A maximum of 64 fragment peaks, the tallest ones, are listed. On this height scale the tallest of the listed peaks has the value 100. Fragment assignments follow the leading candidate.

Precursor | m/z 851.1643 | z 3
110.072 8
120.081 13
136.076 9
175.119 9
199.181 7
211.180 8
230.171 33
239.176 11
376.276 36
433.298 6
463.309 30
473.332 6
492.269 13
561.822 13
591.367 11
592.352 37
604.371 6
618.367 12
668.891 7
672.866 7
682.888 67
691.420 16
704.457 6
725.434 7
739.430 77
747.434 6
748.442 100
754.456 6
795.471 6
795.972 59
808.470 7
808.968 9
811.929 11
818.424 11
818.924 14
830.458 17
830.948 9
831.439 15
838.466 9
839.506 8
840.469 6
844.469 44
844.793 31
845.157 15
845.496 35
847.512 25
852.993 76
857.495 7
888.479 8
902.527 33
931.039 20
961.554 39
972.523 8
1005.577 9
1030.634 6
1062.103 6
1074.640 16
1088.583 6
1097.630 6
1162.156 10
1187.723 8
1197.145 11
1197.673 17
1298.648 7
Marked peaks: 120.081: imm F | 230.171: whole tag | 376.276: y1 | 463.309: y2 | 492.269: b2 | 561.822: b5^2 | 592.352: y3 | 618.367: b6^2 | 682.888: b7^2 | 691.420: y4 | 739.430: b8^2 | 748.442: y5 | 795.972: b9^2 | 845.157: parent-H2O^3 | 845.496: parent-NH3^3 | 847.512: y6 | 852.993: b10^2 | 902.527: b11^2 | 931.039: b12^2 | 961.554: y7 | 1074.640: y8 | 1187.723: y9
Leading candidate: (tmt)-FDK(tmt)LC(cam)LELLNVGVESK(tmt)
Match confidence: 99%
PTMs: a TMT 6/10/11-plex tag on the N-terminus, a TMT 6/10/11-plex tag on K3, carbamidomethylation on C5 and a TMT 6/10/11-plex tag on K16
Chemical formula: C107[13C]12H198N23[15N]3O32S
Calculated mass: 2550.4700 Da
Precursor error: +0.4 ppm
Intensity explained: 65%

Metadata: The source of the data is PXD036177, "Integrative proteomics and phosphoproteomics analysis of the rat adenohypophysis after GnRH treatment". Sample origin: Rattus norvegicus. Sample details: material: adenohypophysis; multiplexed conditions: negative control and GnRH (gonadorelin) treated. The proteins were cleaved with trypsin. Peptides were fragmented with HCD and the spectra were recorded on Q Exactive HF.